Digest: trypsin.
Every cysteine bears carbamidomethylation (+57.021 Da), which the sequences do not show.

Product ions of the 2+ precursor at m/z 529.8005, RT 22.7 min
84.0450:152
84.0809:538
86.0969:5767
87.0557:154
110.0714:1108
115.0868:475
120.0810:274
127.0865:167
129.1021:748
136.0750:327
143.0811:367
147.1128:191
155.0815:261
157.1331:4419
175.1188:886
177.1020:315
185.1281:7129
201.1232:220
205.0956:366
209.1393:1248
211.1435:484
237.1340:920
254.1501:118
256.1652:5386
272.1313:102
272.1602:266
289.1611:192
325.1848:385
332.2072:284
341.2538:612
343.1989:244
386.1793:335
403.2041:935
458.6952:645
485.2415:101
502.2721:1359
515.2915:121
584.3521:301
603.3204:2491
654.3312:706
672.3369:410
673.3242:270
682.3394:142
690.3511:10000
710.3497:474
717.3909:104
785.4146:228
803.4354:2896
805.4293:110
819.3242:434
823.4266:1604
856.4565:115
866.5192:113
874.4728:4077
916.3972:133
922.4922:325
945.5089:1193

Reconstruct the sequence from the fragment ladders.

The 2+ precursor ion, m/z 529.8005, has neutral mass 1057.586 Da.

y-ion ladder, read starting at the C-terminus, from H2O plus a proton (19.018):
y1 175.1188: +156.1010 = R
y2 289.1611: +114.0423 = N
y3 403.2041: +114.0430 = N
y4 502.2721: +99.0680 = V
y5 603.3204: +101.0483 = T
y6 690.3511: +87.0307 = S
y7 803.4354: +113.0843 = L/I
y8 874.4728: +71.0374 = A
y9 945.5089: +71.0361 = A
End of the y ladder to MH+: 113.08 = L/I

b series, N-terminal end first, starting from the mass of a proton (1.007):
b2 185.1281: +184.1208 = a gap, perhaps A + L/I
b3 256.1652: +71.0371 = A

Matched peptide: LAALSTVNNR. Calculated mass: 1057.588 Da. The steps do not tell L from I, so the letters chosen there are not shown by the ladders.

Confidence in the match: very high
Peak identities:
m/z 86.10: immonium L/I
m/z 87.06: immonium N
m/z 115.09: int. AA-28
m/z 143.08: int. AA
m/z 157.13: a2
m/z 175.12: y1
m/z 185.13: b2
m/z 201.12: int. LS
m/z 254.15: int. ALS-18
m/z 256.17: b3
m/z 272.13: y2-17
m/z 272.16: int. ALS
m/z 289.16: y2
m/z 343.20: int. AALS
m/z 386.18: y3-17
m/z 403.20: y3
m/z 485.24: y4-17
m/z 502.27: y4
m/z 603.32: y5
m/z 672.34: y6-18
m/z 673.32: y6-17
m/z 690.35: y6
m/z 803.44: y7
m/z 856.46: y8-18
m/z 874.47: y8
m/z 945.51: y9